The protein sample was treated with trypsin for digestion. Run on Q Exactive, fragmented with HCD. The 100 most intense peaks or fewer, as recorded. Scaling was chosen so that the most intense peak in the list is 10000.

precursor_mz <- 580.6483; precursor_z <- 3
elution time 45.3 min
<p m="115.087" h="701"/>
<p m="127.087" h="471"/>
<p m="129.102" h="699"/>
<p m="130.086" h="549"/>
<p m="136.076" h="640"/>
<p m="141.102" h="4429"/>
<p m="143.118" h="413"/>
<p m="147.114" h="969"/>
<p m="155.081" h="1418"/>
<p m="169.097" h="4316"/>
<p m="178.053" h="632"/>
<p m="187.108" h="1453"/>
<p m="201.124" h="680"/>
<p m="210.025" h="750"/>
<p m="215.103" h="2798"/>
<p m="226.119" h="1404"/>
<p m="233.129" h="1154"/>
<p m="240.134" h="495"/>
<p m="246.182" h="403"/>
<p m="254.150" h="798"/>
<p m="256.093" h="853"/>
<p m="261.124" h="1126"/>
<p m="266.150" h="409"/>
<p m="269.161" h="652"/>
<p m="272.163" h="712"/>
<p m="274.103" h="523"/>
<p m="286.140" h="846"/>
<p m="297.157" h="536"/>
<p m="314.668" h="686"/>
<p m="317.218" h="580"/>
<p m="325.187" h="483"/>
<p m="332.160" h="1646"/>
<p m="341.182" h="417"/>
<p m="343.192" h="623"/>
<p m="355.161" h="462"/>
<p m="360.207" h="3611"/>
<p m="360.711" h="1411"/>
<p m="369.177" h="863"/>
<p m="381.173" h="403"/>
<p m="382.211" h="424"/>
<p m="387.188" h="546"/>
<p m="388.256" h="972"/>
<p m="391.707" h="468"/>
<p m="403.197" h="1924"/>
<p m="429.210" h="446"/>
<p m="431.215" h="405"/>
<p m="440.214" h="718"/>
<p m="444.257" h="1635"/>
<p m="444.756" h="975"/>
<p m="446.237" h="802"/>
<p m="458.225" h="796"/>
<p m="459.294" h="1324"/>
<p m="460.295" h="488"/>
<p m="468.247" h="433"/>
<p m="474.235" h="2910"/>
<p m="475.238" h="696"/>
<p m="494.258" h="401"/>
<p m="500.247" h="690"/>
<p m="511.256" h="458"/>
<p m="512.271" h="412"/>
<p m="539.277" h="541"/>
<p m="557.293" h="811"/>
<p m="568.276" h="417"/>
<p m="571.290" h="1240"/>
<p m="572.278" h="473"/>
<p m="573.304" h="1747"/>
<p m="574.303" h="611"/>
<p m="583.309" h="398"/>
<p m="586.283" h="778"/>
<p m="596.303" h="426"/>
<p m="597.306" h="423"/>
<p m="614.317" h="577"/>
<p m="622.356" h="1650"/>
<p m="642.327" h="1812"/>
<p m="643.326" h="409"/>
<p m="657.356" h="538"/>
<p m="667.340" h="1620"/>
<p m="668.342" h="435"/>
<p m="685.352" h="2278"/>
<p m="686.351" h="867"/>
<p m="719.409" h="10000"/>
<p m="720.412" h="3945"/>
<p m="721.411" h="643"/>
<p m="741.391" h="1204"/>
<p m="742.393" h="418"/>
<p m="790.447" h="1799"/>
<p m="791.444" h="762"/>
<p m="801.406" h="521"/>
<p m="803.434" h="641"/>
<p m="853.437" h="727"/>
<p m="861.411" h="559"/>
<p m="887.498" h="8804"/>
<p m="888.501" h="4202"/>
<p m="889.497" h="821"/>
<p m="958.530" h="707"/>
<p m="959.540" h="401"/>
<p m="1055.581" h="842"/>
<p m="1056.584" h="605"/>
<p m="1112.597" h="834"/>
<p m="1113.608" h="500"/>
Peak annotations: 147.114 y1 +K; 246.182 y2 +V; 317.218 y3 +A; 388.256 y4 +A; 459.294 y5 +A; 622.356 y6 +Y; 719.409 y7 +P; 360.207 y7 2+; 790.447 y8 +A; 887.498 y9 +P; 444.257 y9 2+; 958.530 y10 +A; 1055.581 y11 +P; 215.103 b2 +VD; 286.140 b3 +A; 557.293 b6 +SLA; 685.352 b8 +AG; 853.437 b10 +PA; 129.102 y1-H2O; 130.086 y1-NH3; 355.161 b4-H2O; 468.247 b5-H2O; 539.277 b6-H2O; 667.340 b8-H2O; 187.108 a2; 657.356 a8; 127.087 internal-GP-CO; 141.102 internal-PA-CO; 155.081 internal-GP; 169.097 internal-PA; 201.124 internal-SL; 226.119 internal-AGP; 233.129 internal-PY-CO; 240.134 internal-APA; 256.093 internal-DAS-H2O; 261.124 internal-PY; 266.150 internal-PAP; 274.103 internal-DAS; 297.157 internal-AAGP; 332.160 internal-APY; 387.188 internal-DASL; 403.197 internal-APYA; 429.210 internal-PAPY; 474.235 internal-PYAAA; 500.247 internal-PAPYA; 571.290 internal-PAPYAA; 573.304 internal-PYAAAV; 597.306 internal-PAPAPY; 136.076 immonium Y; 360.711 y7 2+ 13C; 444.756 y9 2+ 13C; 460.295 y5 13C; 475.238 internal-PYAAA 13C; 574.303 internal-PYAAAV 13C; 668.342 b8-H2O 13C; 686.351 b8 13C; 720.412 y7 13C; 721.411 y7 13C2; 791.444 y8 13C; 888.501 y9 13C; 889.497 y9 13C2; 959.540 y10 13C; 1056.584 y11 13C
Candidate peptides:
1. VDASLAAGPAPAPYAAAVK [0.99]
Calculated monoisotopic mass: 1738.9254 Da | Explained intensity: 80% | Neutral mass: 1738.923 Da | Order not shown by the fragments: V1-D2, S4-A6, A7-G8